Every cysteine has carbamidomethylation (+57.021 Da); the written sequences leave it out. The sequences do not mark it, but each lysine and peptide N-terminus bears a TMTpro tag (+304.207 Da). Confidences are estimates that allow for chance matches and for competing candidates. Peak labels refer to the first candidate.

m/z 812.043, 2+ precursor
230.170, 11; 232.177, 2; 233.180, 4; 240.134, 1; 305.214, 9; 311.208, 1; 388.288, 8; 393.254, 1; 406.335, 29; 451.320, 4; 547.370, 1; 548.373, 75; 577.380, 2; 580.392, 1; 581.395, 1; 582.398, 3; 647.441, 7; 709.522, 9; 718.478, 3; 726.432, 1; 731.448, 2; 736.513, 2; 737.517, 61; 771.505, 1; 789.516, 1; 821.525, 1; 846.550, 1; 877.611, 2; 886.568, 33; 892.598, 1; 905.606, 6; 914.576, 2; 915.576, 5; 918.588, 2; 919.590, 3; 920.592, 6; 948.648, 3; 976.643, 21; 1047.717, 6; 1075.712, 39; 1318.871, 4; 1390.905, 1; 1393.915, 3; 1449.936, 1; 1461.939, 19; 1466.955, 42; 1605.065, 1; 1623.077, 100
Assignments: 451.320: y1, 548.373: y2, 647.441: y3, 718.478: y4, 789.516: y5, 886.568: y6, 737.517: b1, 905.606: b3, 976.643: b4, 1075.712: b5, 709.522: a1, 877.611: a3, 948.648: a4, 1047.717: a5, 1623.077: parent, 240.134: int(PAA), 305.214: tag ion
Best hit: KPAAVPK
Estimated probability: 99%
PTMs: only the fixed ones
Theoretical neutral mass: 1622.0701 Da
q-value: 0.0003
Protein: Titin (TTN, A0A9F5I8Y1)
Residues: 8960-8966
Protein's organism: Python bivittatus

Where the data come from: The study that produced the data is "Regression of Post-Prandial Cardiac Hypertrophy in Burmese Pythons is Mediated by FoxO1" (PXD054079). Sample organism: Python bivittatus. Recorded for this sample: material: heart ventricle tissue; mixed: pooled feeding timepoints (TMT multiplex). The peptides come from proteins digested with trypsin. Spectra were acquired on Q Exactive HF-X. Fragment m/z values are singly charged equivalents where a charge could be assigned, and as recorded otherwise.